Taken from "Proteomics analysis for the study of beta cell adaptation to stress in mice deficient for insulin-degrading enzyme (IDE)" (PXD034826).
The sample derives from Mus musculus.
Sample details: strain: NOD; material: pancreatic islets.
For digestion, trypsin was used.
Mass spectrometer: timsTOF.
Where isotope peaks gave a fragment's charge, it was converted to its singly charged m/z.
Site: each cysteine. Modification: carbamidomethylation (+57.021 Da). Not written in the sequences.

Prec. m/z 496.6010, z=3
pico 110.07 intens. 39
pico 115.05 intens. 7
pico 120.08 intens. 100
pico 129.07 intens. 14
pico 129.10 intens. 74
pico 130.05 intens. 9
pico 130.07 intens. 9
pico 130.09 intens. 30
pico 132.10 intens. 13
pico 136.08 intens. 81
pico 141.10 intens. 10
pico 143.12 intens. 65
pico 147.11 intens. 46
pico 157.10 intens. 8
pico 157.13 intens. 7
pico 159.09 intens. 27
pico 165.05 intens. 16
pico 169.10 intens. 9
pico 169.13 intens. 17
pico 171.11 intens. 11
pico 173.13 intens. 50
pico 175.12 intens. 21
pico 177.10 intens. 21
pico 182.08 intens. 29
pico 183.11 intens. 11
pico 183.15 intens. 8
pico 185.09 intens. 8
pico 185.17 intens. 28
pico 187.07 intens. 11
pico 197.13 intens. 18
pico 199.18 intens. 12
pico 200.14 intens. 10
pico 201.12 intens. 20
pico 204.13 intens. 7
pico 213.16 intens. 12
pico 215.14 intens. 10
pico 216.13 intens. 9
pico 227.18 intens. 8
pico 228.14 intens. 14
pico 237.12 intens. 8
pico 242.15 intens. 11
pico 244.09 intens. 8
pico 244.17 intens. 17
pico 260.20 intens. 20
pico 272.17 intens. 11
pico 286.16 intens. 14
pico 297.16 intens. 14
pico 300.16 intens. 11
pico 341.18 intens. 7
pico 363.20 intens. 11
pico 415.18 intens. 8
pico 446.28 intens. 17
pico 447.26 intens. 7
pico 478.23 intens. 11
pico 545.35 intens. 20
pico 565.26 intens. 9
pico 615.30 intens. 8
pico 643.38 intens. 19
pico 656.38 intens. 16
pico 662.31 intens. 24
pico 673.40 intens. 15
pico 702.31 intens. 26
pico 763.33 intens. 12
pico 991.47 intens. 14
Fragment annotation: 129.10: y(1)-H2O, 130.09: y(1)-NH3, 147.11: y(1), 159.09: imm W, 216.13: b(2), 260.20: y(2), 446.28: y(3), 545.35: y(4), 656.38: y(5)-NH3, 673.40: y(5), 702.31: b(8)
Suggested sequence: SKGGEGGELQVWIK (0.99)
Molecular formula: C66H106N18O21; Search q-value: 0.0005; Protein's organism: Mus musculus